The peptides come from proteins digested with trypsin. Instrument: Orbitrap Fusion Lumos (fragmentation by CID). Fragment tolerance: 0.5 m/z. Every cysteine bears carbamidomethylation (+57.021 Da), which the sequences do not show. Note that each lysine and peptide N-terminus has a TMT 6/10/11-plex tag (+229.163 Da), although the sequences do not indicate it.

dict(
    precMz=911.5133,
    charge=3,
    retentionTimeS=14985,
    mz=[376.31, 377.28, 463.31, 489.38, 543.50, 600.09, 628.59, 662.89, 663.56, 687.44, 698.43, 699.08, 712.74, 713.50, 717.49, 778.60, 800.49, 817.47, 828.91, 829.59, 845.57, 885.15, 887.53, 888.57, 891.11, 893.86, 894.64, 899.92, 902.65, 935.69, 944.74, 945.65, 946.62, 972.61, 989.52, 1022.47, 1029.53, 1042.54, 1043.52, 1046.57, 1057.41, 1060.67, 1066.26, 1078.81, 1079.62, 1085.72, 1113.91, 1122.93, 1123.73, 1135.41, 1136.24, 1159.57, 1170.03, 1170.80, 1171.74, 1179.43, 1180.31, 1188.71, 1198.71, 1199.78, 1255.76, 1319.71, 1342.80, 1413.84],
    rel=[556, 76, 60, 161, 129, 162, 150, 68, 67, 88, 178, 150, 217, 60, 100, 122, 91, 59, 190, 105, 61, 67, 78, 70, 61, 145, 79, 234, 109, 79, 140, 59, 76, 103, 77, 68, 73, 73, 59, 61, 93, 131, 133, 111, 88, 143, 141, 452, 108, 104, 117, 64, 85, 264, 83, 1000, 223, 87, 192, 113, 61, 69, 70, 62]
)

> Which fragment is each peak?
376.31 = y1 +K, 489.38 = y2 +L, 717.49 = y4 +DL, 845.57 = y5 +Q, 946.62 = y6 +T, 1060.67 = y7 +N, 1188.71 = y8 +Q, 1319.71 = y9 +M, 687.44 = b5, 800.49 = b6 +L, 972.61 = b8 +GD, 1085.72 = b9 +I, 543.50 = b9^2, 1198.71 = b10 +L, 600.09 = b10^2, 1255.76 = b11 +G, 628.59 = b11^2, 1342.80 = b12 +S, 1413.84 = b13 +A, 944.74 = b17^2, 1066.26 = b19^2 +QD, 1122.93 = b20^2 +L, 1179.43 = b21^2 +L, 1042.54 = y7-H2O, 662.89 = b12-H2O^2, 698.43 = b13-H2O^2, 885.15 = b16-H2O^2, 935.69 = b17-H2O^2, 829.59 = a7, 377.28 = y1 iso1, 1043.52 = y7-H2O iso1, 1199.78 = b10 iso1

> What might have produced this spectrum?
ASVTVLGDILGSAMQNTQDLLK (high, 99%)

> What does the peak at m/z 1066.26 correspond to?
m/z 1066.26, ion b19^2, the first 19 residues (ASVTVLGDILGSAMQNTQD), charge 2+.